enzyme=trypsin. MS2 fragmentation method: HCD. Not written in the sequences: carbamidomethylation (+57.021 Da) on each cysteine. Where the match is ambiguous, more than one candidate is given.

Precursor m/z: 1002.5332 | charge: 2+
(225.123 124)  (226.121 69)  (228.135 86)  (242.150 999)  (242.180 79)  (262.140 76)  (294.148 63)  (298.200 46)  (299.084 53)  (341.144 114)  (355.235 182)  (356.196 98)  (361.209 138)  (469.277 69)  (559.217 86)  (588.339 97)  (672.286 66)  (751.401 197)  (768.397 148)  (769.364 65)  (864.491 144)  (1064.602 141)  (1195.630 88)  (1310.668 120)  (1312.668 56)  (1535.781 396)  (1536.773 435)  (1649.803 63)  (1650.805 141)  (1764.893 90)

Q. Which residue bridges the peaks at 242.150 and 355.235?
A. A gap of 113.085 fits leucine or isoleucine (L/I), residue mass 113.084.

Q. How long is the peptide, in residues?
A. Length: 17 residues.

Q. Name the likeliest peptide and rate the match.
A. IQLNPQDMSIIYNIVDK [firm]

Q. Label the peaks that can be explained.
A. 262.140 (y2) | 361.209 (y3) | 588.339 (y5) | 751.401 (y6) | 864.491 (y7) | 1064.602 (y9) | 1310.668 (y11) | 1535.781 (y13) | 768.397 (y13++) | 242.150 (b2) | 355.235 (b3) | 469.277 (b4) | 225.123 (b2-NH3) | 226.121 (int PQ) | 228.135 (int LN) | 341.144 (int PQD) | 356.196 (int QLN) | 559.217 (int PQDMS) | 1536.773 (y13 13C)

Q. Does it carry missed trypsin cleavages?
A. None.